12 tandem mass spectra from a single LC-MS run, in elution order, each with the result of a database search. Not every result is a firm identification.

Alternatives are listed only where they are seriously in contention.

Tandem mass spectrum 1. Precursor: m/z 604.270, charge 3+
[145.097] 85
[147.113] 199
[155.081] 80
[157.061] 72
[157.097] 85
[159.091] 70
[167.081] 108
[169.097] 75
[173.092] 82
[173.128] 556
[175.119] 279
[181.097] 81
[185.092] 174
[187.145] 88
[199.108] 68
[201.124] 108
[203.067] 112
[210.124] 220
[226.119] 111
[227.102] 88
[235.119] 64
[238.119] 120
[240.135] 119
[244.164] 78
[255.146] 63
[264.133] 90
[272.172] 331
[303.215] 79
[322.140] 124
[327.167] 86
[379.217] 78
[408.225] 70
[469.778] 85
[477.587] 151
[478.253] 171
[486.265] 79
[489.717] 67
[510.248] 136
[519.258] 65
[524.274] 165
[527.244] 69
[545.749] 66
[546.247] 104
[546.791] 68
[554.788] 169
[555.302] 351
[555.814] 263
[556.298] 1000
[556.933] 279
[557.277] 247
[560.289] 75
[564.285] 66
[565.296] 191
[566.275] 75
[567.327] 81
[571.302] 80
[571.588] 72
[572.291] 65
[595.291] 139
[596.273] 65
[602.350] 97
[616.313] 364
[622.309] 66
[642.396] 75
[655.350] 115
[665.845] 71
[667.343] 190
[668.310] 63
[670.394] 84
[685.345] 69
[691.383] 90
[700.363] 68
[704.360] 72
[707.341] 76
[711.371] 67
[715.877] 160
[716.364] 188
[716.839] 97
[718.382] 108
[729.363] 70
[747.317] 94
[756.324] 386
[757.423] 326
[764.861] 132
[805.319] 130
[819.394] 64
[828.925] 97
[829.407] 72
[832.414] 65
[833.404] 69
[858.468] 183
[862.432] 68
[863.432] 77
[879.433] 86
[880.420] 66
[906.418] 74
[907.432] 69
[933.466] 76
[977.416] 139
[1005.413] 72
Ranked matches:
1) TT[Phospho]PPTQKPPS[Phospho]PPMSGK, probability 0.60
2) T[Phospho]TPPTQKPPS[Phospho]PPMSGK, probability 0.25
Too few site-determining ions to place the modification firmly.
Annotation under the best match: 616.313 = y6, 147.113 = y1, 667.343 = y13-98^2, 185.092 = b2-98, 715.877 = y14-98^2, 977.416 = y9, 510.248 = y14^3, 764.861 = y14^2, 879.433 = y9-98, 707.341 = y13-18^2, 519.258 = y5

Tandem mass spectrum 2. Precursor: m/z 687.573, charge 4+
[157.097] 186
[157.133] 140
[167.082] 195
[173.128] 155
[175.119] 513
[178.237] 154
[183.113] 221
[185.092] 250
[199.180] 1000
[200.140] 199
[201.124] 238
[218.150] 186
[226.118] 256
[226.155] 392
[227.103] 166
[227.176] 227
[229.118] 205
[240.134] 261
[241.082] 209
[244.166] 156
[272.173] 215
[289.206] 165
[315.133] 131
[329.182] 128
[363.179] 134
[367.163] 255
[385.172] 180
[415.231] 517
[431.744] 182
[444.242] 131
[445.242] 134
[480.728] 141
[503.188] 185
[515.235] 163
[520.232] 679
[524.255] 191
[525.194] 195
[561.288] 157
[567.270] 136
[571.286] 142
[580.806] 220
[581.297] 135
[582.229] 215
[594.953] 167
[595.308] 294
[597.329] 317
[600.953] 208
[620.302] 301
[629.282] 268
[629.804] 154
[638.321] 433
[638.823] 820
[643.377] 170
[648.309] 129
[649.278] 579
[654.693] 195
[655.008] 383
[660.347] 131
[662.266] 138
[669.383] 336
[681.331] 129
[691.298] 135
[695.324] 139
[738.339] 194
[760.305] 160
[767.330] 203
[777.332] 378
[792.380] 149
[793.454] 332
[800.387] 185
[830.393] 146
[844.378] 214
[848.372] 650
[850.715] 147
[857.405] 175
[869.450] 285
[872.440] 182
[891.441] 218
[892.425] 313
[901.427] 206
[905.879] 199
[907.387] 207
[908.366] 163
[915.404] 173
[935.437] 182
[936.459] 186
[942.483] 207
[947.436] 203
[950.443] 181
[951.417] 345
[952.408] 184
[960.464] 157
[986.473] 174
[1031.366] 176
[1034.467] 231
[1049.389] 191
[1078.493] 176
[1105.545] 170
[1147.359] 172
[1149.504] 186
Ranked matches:
1) AKC[Carbamidomethyl]FEKNEAIQAAHDSVAQEGQC[Carbamidomethyl]R, probability 0.90
Annotation: 520.232 = y4, 848.372 = y7, 649.278 = y5, 175.119 = y1, 777.332 = y6, 892.425 = b16-17^2, 1034.467 = y9, 183.113 = b2-17, 600.953 = b16^3, 947.436 = y8, 200.140 = b2, 1149.504 = y10, 935.437 = y17^2, 950.443 = b17^2, 1078.493 = b9, 857.405 = b15^2, 760.305 = y6-17, 315.133 = internal NEA

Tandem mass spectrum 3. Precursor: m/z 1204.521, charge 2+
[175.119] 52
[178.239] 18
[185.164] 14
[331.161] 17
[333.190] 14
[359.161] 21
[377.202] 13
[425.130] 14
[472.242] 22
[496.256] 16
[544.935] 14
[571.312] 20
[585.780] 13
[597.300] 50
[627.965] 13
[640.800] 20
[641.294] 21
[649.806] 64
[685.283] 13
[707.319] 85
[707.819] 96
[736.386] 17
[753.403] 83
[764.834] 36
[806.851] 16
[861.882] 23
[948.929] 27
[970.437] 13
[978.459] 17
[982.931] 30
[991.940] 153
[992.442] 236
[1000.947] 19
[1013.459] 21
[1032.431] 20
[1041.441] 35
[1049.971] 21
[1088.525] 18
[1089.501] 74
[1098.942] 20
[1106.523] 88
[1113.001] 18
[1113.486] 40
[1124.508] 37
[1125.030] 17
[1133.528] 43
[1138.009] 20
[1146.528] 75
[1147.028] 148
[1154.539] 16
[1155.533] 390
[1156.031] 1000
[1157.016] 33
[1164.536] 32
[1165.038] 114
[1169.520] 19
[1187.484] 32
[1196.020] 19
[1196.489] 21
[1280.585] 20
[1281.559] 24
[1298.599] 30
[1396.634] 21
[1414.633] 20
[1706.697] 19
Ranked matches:
1) IVDSGVQT[Phospho]DDEETADRTYASR, probability 0.98
Annotation: 1156.031 = p-98^2 iso1, 1155.533 = p-98^2, 992.442 = y18-98^2 iso1, 991.940 = y18-98^2, 707.819 = y12^2 iso1, 707.319 = y12^2, 753.403 = y6, 649.806 = y11^2, 175.119 = y1, 597.300 = y5, 764.834 = y13^2, 1298.599 = y11, 472.242 = b5, 641.294 = y11-17^2, 359.161 = internal VDSG, 1280.585 = y11-18, 640.800 = y11-18^2, 571.312 = b6, 1196.020 = p-17^2, 496.256 = y4, 185.164 = a2, 333.190 = y3

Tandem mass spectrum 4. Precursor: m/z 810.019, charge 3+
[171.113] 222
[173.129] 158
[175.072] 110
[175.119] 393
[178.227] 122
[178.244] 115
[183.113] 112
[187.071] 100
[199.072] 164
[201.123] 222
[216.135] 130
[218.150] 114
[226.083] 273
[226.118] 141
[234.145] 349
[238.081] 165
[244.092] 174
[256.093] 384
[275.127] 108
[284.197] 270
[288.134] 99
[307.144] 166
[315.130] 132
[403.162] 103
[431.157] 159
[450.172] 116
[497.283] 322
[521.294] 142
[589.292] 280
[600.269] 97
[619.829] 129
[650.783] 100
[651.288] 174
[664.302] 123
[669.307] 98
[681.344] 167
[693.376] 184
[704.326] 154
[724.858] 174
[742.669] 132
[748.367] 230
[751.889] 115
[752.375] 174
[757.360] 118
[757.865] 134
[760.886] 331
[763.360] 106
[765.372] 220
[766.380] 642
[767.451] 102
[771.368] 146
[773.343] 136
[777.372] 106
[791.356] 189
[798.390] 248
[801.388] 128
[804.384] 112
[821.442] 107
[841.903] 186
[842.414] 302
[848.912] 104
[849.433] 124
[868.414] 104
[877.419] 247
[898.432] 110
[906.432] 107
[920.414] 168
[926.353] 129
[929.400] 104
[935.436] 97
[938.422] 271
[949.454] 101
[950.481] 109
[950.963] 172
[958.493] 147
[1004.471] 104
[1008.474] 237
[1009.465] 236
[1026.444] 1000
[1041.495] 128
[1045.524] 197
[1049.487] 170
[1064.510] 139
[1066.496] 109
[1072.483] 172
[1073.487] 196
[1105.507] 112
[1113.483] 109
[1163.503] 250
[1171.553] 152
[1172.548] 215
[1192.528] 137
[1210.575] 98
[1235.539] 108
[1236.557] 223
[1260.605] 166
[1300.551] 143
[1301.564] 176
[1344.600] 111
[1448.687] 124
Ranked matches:
1) SSS[Phospho]ADFGTFSTSQSHQTASTVSK, probability 0.70
2) S[Phospho]SSADFGTFSTSQSHQTASTVSK, probability 0.15
3) SS[Phospho]SADFGTFSTSQSHQTASTVSK, probability 0.10
Too few site-determining ions to place the modification firmly.
Annotation under the best match: 234.145 = y2, 798.390 = y15^2, 877.419 = y17^2, 1008.474 = y19^2, 1045.524 = y10, 693.376 = y7, 244.092 = b3-98, 724.858 = y14^2, 950.963 = y18^2, 681.344 = y13^2, 1260.605 = y12, 958.493 = y9, 521.294 = y5, 315.130 = b4-98, 216.135 = y2-18, 1448.687 = y14, 175.072 = b2, 821.442 = y8, 868.414 = y17-18^2, 848.912 = y16^2

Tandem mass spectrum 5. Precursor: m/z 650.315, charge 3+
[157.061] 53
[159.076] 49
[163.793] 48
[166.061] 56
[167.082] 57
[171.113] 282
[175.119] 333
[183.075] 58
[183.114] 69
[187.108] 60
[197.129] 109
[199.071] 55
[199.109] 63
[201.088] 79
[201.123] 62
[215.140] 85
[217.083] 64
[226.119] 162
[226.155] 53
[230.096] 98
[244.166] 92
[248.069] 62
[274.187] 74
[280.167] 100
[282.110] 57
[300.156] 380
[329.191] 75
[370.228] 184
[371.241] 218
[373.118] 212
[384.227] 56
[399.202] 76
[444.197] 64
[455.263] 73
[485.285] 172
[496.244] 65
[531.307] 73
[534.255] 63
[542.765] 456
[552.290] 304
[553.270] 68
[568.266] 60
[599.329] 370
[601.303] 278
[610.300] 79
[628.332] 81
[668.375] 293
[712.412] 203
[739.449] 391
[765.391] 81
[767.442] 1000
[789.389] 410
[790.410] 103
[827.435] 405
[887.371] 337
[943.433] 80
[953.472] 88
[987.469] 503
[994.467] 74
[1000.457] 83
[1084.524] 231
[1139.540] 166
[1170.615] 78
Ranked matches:
1) LVRTES[Phospho]VPC[Carbamidomethyl]DINNPVR, probability 0.65
2) LVRT[Phospho]ESVPC[Carbamidomethyl]DINNPVR, probability 0.30
Too few site-determining ions to place the modification firmly.
Annotation under the best match: 767.442 = b7-98, 987.469 = y8, 542.765 = y9^2, 789.389 = b14-98^2, 827.435 = y7, 599.329 = y5, 175.119 = y1, 668.375 = b6-98, 1084.524 = y9, 371.241 = y3, 373.118 = internal PC[Carbamidomethyl]D, 712.412 = y6, 485.285 = y4, 197.129 = internal VP, 274.187 = y2, 534.255 = y9-17^2, 384.227 = b7-98^2

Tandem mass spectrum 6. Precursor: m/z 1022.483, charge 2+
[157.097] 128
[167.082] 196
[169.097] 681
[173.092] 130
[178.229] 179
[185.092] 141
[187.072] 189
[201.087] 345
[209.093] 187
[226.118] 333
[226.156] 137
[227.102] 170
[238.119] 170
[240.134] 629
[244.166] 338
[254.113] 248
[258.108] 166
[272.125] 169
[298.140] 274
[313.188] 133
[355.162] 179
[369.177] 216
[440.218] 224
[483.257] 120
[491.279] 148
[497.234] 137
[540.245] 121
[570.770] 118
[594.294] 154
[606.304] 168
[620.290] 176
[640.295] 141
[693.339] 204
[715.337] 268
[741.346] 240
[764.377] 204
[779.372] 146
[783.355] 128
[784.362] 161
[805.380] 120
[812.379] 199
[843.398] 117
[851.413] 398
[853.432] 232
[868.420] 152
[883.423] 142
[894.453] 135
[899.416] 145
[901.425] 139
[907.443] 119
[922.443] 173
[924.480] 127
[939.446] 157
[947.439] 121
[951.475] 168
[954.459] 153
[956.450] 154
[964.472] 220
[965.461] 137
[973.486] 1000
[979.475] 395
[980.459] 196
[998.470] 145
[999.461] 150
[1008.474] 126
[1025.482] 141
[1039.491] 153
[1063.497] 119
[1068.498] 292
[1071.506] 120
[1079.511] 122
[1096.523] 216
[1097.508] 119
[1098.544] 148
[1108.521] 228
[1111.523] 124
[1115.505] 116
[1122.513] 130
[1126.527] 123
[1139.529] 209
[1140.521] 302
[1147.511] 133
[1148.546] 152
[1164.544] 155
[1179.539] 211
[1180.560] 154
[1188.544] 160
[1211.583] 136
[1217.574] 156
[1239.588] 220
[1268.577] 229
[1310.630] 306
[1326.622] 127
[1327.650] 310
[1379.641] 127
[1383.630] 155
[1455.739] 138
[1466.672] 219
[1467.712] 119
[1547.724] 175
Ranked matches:
1) S[Phospho]ATLDRIQAC[Carbamidomethyl]TQQGLSSK, probability 0.85
2) SAT[Phospho]LDRIQAC[Carbamidomethyl]TQQGLSSK, probability 0.05
Too few site-determining ions to place the modification firmly.
Annotation under the best match: 973.486 = p-98^2, 1327.650 = b12-98, 1098.544 = b10-98, 491.279 = y5, 965.461 = b8, 894.453 = y16-18^2, 1008.474 = y9, 1079.511 = y10, 947.439 = b8-18

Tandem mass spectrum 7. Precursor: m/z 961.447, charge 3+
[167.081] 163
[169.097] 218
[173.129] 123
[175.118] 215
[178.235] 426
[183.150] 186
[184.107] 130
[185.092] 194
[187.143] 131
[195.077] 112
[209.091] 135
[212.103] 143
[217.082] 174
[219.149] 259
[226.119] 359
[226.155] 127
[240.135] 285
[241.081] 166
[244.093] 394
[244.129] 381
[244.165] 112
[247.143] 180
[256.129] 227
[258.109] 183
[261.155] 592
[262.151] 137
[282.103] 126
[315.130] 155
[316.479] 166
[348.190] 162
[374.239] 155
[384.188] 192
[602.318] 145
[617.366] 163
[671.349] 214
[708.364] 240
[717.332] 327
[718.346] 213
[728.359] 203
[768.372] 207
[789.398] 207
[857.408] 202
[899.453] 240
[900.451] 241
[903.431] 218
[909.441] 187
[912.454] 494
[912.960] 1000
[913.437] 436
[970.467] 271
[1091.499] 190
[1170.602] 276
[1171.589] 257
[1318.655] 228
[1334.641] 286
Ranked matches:
1) GDAAGDKLELSEDS[Phospho]PNSEQELDKIGGK, probability 0.60
2) GDAAGDKLELS[Phospho]EDSPNSEQELDKIGGK, probability 0.15
3) GDAAGDKLELSEDSPNS[Phospho]EQELDKIGGK, probability 0.15
Too few site-determining ions to place the modification firmly.
Annotation under the best match: 261.155 = y3, 244.093 = b3, 244.129 = y3-17, 728.359 = b8, 857.408 = b9, 258.109 = internal DAA, 617.366 = y6, 315.130 = b4, 374.239 = y4, 602.318 = y11^2

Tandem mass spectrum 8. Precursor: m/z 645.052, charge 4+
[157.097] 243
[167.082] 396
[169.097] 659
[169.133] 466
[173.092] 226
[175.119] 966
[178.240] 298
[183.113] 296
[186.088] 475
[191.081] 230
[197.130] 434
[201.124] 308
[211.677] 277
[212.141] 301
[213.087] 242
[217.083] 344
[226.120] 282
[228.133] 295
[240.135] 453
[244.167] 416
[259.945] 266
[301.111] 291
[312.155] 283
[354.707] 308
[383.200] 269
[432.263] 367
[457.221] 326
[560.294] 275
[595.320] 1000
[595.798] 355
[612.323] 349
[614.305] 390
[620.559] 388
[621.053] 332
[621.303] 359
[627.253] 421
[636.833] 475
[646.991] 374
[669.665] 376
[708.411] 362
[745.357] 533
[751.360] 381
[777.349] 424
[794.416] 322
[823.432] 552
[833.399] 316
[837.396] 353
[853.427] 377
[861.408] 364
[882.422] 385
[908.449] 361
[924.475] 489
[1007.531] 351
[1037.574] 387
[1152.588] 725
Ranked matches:
1) TKENS[Phospho]PHWEHVDLTDIYKER, probability 0.55
2) T[Phospho]KENSPHWEHVDLTDIYKER, probability 0.35
Too few site-determining ions to place the modification firmly.
Annotation under the best match: 595.320 = y4, 175.119 = y1, 1152.588 = y9, 823.432 = y6, 924.475 = y7, 614.305 = y14^3, 620.559 = p-98^4, 1037.574 = y8, 432.263 = y3, 708.411 = y5, 354.707 = y5^2, 212.141 = b2-18

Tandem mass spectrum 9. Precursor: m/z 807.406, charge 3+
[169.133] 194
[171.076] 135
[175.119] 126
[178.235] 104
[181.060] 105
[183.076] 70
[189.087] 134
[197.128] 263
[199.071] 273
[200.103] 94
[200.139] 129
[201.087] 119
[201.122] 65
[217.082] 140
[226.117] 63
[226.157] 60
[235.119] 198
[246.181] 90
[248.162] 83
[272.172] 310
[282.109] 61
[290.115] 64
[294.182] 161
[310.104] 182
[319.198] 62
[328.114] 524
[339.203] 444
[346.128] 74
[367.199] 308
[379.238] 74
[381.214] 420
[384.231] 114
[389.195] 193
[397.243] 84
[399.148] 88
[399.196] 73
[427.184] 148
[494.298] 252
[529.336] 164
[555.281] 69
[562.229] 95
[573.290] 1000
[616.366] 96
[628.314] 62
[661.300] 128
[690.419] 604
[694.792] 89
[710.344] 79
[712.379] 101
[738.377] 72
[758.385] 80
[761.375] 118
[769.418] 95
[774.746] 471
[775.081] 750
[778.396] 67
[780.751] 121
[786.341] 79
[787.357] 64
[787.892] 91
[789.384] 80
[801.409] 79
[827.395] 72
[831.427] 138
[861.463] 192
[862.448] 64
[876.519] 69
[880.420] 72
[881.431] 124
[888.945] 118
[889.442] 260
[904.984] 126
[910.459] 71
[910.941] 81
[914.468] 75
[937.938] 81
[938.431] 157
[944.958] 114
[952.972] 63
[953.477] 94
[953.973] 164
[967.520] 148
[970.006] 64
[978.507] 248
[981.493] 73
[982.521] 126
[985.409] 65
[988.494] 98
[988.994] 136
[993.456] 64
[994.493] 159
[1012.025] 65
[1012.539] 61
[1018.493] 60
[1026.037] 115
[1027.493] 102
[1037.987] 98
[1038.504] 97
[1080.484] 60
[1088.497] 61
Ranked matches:
1) [Gln->pyro-Glu]-QVGVFSPARSPGTEEAKS[Phospho]PLATK, probability 0.40
2) [Gln->pyro-Glu]-QVGVFSPARS[Phospho]PGTEEAKSPLATK, probability 0.35
3) [Gln->pyro-Glu]-QVGVFSPARSPGT[Phospho]EEAKSPLATK, probability 0.15
Too few site-determining ions to place the modification firmly.
Annotation under the best match: 775.081 = p-98^3 iso1, 774.746 = p-98^3, 339.203 = a4, 367.199 = b4, 978.507 = y19-98^2, 861.463 = y17-98^2, 529.336 = y5, 953.973 = y18^2, 904.984 = y18-98^2, 944.958 = y18-18^2, 1027.493 = y19^2, 248.162 = y2, 937.938 = b18-17^2, 801.409 = p-18^3, 910.459 = y17^2, 555.281 = b11^2, 319.198 = y3, 1012.539 = b10, 1018.493 = y19-18^2

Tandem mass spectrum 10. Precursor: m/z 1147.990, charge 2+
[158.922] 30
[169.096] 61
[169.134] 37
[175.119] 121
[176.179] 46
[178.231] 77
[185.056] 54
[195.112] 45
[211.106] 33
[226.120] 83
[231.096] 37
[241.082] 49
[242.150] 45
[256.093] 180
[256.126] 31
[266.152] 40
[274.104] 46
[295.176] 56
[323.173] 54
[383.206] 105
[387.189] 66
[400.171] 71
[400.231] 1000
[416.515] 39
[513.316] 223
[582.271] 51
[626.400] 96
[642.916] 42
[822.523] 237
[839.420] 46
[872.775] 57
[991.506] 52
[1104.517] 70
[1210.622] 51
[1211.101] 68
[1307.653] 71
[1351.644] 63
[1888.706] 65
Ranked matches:
1) DSALQDTDDS[Phospho]DDDPVLIPGAR, probability 0.85
Annotation: 400.231 = y4, 822.523 = y8, 513.316 = y5, 256.093 = b3-18, 175.119 = y1, 383.206 = y4-17, 626.400 = y6, 226.120 = internal PGA, 387.189 = b4, 1351.644 = y13-98, 185.056 = b2-18, 274.104 = b3, 242.150 = internal LQ

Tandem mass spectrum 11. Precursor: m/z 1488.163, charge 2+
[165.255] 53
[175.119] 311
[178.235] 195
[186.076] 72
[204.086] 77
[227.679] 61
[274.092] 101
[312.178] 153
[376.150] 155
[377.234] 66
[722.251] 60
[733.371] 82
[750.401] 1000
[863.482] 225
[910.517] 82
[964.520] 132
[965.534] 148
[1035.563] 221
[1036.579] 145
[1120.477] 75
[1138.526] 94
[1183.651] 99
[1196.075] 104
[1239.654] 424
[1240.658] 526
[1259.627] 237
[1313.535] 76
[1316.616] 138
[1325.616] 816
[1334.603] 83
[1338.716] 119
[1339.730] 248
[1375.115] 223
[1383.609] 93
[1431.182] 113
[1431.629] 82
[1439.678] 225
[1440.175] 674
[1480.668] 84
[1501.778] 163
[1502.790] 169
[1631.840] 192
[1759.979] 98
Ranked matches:
1) LDPYDS[Phospho]SEDDKEYVGFATLPNQVHR, probability 0.35
2) LDPYDSS[Phospho]EDDKEYVGFATLPNQVHR, probability 0.30
3) LDPY[Phospho]DSSEDDKEYVGFATLPNQVHR, probability 0.20
Too few site-determining ions to place the modification firmly.
Annotation under the best match: 750.401 = y6, 1240.658 = y11 iso1, 1239.654 = y11, 175.119 = y1, 863.482 = y7, 1035.563 = y9, 1502.790 = y13 iso1, 1501.778 = y13, 376.150 = internal DPY, 312.178 = y2, 964.520 = y8, 1338.716 = y12, 733.371 = y6-17, 1431.629 = y24^2

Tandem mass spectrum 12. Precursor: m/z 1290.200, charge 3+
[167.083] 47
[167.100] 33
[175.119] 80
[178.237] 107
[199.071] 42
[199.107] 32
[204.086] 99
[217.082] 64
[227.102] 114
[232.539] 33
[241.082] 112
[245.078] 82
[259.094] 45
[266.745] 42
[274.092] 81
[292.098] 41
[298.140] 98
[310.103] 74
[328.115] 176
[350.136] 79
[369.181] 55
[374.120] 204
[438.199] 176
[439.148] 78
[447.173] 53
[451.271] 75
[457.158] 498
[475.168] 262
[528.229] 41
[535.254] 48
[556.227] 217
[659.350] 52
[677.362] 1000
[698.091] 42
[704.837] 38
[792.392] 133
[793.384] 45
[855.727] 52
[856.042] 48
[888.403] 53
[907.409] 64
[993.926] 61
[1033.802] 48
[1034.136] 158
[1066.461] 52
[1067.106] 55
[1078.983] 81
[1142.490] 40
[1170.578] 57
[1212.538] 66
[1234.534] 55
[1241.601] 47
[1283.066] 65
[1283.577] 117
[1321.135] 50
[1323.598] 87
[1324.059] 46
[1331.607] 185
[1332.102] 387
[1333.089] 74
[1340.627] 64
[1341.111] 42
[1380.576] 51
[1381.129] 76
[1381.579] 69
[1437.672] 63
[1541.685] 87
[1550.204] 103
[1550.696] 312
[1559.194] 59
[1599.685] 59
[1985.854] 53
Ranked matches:
1) [Acetyl]-SEDTVPEAAS[Phospho]PPPS[Phospho]QGQHYFDRFSEDDPEYLR, probability 0.70
2) [Acetyl]-SEDTVPEAAS[Phospho]PPPSQGQHYFDRFS[Phospho]EDDPEYLR, probability 0.20
Too few site-determining ions to place the modification firmly.
Annotation under the best match: 677.362 = y5, 457.158 = b4-18, 1332.102 = y22-98^2 iso1, 475.168 = b4, 556.227 = b5-18, 374.120 = b3, 1331.607 = y22-98^2, 328.115 = internal DDP, 792.392 = y6, 1283.577 = y21-98^2 iso1, 227.102 = internal PE, 241.082 = b2-18, 298.140 = internal PEA, 1541.685 = y12, 245.078 = internal ED, 1078.983 = y17-17^2, 175.119 = y1, 451.271 = y3, 1283.066 = y21-98^2, 907.409 = y7, 217.082 = internal DT, 1234.534 = y20-98^2, 447.173 = a4, 659.350 = y5-18, 1380.576 = y22^2, 259.094 = b2, 199.071 = internal DT-18, 1142.490 = y18-18^2, 704.837 = y11-18^2, 199.107 = internal PE-28

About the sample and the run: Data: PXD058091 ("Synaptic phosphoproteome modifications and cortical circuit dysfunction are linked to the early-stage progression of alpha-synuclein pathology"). organism=Mus musculus. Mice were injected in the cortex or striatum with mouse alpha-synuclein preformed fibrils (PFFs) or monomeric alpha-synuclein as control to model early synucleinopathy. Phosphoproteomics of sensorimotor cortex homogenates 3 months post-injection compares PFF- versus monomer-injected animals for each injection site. Experimental condition: strain: C57; material: sensorimotor cortex homogenate; treatment: monomeric alpha-synuclein (control); time: 3 months post-injection; extract: phosphopeptide enrichment (PolyMAC). Digestion protease: trypsin. Fragmentation: HCD; instrument: Orbitrap Fusion Lumos.